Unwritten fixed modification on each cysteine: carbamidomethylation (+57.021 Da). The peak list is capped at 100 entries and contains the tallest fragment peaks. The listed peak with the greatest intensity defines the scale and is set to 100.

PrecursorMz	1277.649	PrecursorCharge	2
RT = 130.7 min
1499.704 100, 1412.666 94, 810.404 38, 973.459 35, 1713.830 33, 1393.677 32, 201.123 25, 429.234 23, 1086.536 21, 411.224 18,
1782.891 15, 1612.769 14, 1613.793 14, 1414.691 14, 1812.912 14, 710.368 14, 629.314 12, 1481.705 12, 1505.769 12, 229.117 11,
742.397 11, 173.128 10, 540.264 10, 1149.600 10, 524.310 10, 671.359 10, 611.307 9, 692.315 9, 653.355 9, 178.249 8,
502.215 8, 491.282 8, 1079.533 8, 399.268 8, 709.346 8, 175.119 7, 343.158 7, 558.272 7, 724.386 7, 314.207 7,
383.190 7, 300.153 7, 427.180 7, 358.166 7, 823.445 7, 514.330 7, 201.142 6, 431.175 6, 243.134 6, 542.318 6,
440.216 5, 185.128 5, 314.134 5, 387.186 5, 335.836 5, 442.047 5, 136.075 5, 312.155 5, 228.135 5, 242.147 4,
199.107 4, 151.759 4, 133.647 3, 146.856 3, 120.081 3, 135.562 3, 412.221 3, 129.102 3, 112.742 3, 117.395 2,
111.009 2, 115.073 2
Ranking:
1. SLLDIEAVTLSPNDLYTW[Dioxidation]SSGIK (prob. 90%)
Order not fixed by the main ion series: S1-L2, P12-D14, S19-K23
Assignments: 129.102 (y1-H2O), 136.075 (imm. Y), 173.128 (a2), 201.123 (b2), 229.117 (internal LD), 243.134 (internal IE), 300.153 (internal EAV), 314.207 (b3), 343.158 (internal NDL), 411.224 (b4-H2O), 412.221 (internal LSPN), 429.234 (b4), 440.216 (internal PNDL), 491.282 (y5), 524.310 (b5-H2O), 542.318 (b5), 653.355 (b6-H2O), 671.359 (b6), 692.315 (y6-NH3), 709.346 (y6), 724.386 (b7-H2O), 742.397 (b7), 810.404 (y7), 823.445 (b8-H2O), 973.459 (y8), 1086.536 (y9), 1412.666 (y12), 1499.704 (y13), 1612.769 (y14), 1713.830 (y15), 1812.912 (y16)

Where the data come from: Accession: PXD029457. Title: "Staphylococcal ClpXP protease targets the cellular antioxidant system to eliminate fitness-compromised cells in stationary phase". organism=Staphylococcus aureus. The protease used was trypsin. Acquisition was done on Orbitrap Fusion Lumos.